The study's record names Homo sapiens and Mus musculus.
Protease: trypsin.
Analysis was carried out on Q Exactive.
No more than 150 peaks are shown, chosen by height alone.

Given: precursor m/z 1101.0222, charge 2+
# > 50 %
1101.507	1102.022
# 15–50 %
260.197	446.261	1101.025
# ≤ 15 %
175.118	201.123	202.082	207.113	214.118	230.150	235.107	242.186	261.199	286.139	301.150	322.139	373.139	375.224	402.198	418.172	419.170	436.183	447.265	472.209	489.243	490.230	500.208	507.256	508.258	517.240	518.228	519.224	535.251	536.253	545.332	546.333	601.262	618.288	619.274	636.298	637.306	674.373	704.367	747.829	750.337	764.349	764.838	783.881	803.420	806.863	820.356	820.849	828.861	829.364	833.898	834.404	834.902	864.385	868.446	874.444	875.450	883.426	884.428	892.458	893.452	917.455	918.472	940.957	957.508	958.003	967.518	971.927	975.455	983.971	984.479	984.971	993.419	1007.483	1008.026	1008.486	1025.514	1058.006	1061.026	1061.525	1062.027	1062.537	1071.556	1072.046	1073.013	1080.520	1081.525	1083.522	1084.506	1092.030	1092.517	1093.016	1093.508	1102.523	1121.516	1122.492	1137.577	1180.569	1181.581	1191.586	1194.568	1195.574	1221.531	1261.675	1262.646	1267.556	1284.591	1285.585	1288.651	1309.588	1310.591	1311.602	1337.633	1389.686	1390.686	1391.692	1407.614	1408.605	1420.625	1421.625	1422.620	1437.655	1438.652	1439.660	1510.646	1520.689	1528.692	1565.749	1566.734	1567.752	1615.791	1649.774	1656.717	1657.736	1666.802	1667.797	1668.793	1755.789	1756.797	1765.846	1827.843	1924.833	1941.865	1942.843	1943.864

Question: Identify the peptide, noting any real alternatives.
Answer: SFSNVTKQDNYNEEVADLK
Match probability: 0.99

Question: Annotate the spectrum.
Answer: int(VT) (201.123), int(SN) (202.082), a2 (207.113), int(NV) (214.118), int(TK) (230.150), b2 (235.107), y2-H2O (242.186), y2 (260.197), y2 M+1 (261.199), int(VAD) (286.139), int(SNV) (301.150), b3 (322.139), int(NEE) (373.139), y3 (375.224), int(SNVT) (402.198), b4-H2O (418.172), b4 (436.183), y4 (446.261), y4 M+1 (447.265), a5 (507.256), a5 M+1 (508.258), b5-H2O (517.240), b5-NH3 (518.228), b5 (535.251), b5 M+1 (536.253), y5 (545.332), y5 M+1 (546.333), b6-H2O (618.288), b6-NH3 (619.274), b6 (636.298), b6 M+1 (637.306), y6 (674.373), b13^2+ (764.349), y7 (803.420), b14-NH3^2+ (820.356), b14^2+ (828.861), b14^2+ M+1 (829.364), y14^2+ (833.898), y14^2+ M+1 (834.404), y14^2+ M+2 (834.902), b8-H2O (874.444), y15^2+ (883.426), b8 (892.458), y8 (917.455), y17-NH3^2+ (975.455), y17^2+ (983.971), y17^2+ M+1 (984.479), b9 (1007.483), b9 M+1 (1008.486), y9 (1080.520), y9 M+1 (1081.525), p-H2O^2+ (1092.030), p-NH3^2+ (1092.517), p-NH3^2+ M+1 (1093.016), p-NH3^2+ M+2 (1093.508), p^2+ (1101.025), b10 (1121.516), y10 (1194.568), y10 M+1 (1195.574), b11-NH3 (1267.556), b11 (1284.591), b11 M+1 (1285.585), y11 (1309.588), y11 M+1 (1310.591), y11 M+2 (1311.602), y12-NH3 (1420.625), y12-NH3 M+1 (1421.625), y12-NH3 M+2 (1422.620), y12 (1437.655), y12 M+1 (1438.652), y12 M+2 (1439.660), b13-NH3 (1510.646), y13 (1565.749), y14-NH3 (1649.774), b14 (1656.717), y14 (1666.802), y14 M+1 (1667.797), y14 M+2 (1668.793), b15 (1755.789), b15 M+1 (1756.797), y15 (1765.846), b17-NH3 (1924.833), b17 (1941.865)

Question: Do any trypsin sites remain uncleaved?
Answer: 1 altogether: after K7.

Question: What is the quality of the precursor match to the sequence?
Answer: Compared with the calculated m/z (1101.0215), the error amounts to +0.7 ppm.